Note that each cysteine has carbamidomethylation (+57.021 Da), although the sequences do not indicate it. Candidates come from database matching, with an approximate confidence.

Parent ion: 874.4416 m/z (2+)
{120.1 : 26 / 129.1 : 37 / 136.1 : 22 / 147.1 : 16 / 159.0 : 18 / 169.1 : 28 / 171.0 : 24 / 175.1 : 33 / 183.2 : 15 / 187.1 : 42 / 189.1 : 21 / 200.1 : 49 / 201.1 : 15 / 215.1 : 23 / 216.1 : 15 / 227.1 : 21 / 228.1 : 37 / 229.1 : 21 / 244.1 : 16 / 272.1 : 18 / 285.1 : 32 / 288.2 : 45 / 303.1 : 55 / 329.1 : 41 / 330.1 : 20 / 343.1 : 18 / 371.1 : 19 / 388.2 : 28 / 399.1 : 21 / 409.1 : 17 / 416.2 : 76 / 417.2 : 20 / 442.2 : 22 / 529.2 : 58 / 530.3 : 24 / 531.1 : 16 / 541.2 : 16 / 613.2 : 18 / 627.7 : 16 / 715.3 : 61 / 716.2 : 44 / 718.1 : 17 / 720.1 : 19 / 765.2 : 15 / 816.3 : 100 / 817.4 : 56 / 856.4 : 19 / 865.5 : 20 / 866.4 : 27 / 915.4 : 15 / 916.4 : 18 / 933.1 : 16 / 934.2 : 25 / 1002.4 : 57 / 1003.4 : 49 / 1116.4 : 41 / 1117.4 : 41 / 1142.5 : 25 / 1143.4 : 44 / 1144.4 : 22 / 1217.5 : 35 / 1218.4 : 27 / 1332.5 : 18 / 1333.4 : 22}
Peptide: STNLDTNWTWLQLR (prob. 0.99)
PTMs: none; Chemical formula: C78H118N22O24; Theoretical neutral mass: 1746.8689 Da; Share of listed intensity explained: 45%; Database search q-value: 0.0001; From protein: ADP-ribosylation factor GTPase activating protein 3, isoform H (ArfGAP3, A8JNX0); Residues: 68-81; Residues the ladder does not order: S1-T2, L4-D5, L11-Q12
Fragment ions: y6 816.3, y3 or b4 416.2, y5 715.3, y4 529.2, y7 1002.4, y6 M+1 817.4, b3 303.1, y2 288.2, y8 1116.4, y9 1217.5, y1 175.1, b3-H2O 285.1, a4 388.2, y9 M+1 1218.4, b2-H2O 171.0, y4 M+1 530.3, b4-NH3 or y3-NH3 399.1, b2 189.1, prec-H2O++ 865.5, y10 or b11 1332.5, immonium W 159.0

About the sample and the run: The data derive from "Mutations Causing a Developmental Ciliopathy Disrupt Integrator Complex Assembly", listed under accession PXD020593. Species in the dataset: Drosophila melanogaster and Homo sapiens. The sample: strain: S2. Proteins were subjected to digestion with trypsin. Measurements were performed with Orbitrap Fusion as the instrument. Fragments were measured at unit resolution, so match them within 0.5 m/z.